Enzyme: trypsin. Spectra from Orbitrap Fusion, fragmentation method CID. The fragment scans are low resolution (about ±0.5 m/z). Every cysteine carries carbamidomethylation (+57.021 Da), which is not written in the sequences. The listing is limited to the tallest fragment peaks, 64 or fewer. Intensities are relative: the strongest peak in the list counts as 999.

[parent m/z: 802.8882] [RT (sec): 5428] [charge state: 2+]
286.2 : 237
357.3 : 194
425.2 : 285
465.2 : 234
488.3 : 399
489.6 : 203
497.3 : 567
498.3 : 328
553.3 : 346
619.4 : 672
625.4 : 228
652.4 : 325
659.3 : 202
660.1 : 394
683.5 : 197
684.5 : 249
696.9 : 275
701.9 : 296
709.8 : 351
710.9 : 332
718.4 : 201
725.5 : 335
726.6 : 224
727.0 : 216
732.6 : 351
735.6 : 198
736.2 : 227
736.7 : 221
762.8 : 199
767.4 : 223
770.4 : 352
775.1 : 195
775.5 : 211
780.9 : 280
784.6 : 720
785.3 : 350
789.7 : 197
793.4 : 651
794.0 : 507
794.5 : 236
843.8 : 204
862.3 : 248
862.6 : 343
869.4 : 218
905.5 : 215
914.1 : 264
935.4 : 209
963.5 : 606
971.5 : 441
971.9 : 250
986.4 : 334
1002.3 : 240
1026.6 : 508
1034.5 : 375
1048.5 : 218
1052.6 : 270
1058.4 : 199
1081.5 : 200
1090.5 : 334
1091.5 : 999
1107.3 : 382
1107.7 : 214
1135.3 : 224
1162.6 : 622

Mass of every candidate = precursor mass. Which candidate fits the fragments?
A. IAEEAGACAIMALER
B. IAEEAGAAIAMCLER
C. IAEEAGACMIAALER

IAEEAGACAIMALER, option A.

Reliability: 0.99
Fragment assignments: 286.2 a3+ or y2-H2O+, 425.2 b4-H2O+, 488.3 y4+, 553.3 b6-H2O+, 619.4 y5+, 794.0 prec-H2O++, 963.5 y8+, 986.4 b10+, 1034.5 y9+, 1091.5 y10+, 1162.6 y11+